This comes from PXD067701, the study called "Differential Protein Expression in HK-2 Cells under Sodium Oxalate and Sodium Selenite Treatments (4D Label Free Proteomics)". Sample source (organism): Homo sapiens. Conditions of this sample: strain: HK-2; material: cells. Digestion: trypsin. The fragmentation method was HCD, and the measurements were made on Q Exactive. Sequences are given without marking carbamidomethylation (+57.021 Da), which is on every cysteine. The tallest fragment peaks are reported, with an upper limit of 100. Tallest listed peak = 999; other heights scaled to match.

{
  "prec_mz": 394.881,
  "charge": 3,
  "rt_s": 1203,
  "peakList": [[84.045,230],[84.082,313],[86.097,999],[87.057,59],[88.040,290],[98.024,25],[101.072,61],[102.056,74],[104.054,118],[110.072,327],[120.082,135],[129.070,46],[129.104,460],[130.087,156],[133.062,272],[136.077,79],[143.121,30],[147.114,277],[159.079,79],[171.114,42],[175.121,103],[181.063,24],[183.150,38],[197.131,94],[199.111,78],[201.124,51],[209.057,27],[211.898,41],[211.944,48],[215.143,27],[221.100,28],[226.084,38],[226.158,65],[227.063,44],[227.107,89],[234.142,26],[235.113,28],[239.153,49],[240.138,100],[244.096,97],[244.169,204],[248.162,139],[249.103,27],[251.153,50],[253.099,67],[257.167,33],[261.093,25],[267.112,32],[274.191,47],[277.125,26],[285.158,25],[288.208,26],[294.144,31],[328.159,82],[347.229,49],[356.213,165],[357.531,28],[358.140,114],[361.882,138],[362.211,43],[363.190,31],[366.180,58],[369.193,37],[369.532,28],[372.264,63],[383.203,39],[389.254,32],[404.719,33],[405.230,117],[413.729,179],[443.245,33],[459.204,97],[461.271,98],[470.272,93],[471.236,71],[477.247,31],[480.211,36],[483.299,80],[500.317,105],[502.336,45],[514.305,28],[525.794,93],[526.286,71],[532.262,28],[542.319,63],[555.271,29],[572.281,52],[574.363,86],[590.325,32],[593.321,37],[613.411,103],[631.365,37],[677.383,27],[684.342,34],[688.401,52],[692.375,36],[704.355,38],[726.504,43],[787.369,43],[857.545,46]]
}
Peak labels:
86.097	imm(L/I)
129.104	y1-H2O
110.072	imm(H)
84.082	imm(K-NH3)
88.040	a1
147.114	y1
84.045	imm(Q-NH3)
413.729	y7 2+
356.213	y6 2+
130.087	y1-NH3
248.162	y2
461.271	y4
244.096	b2
470.272	y8 2+
525.794	y9-NH3 2+
574.363	y5
101.072	imm(Q)
87.057	imm(N)
366.180	internal LDH
347.229	y3
227.063	b2-NH3
704.355	b6-H2O
226.084	b2-H2O
404.719	y7-H2O 2+
Leading candidate: DQLDHLNVTK
Reliability: very high
Runners-up: none found
Modifications: none | Molecular formula: C50H83N15O18 | Monoisotopic mass: 1181.6041 Da | Explained intensity: 50% | Cleavages seen: 8 of 9 | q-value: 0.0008 | Protein match: Large ribosomal subunit protein mL63 (MRPL57, Q9BQC6) | Protein's organism: Homo sapiens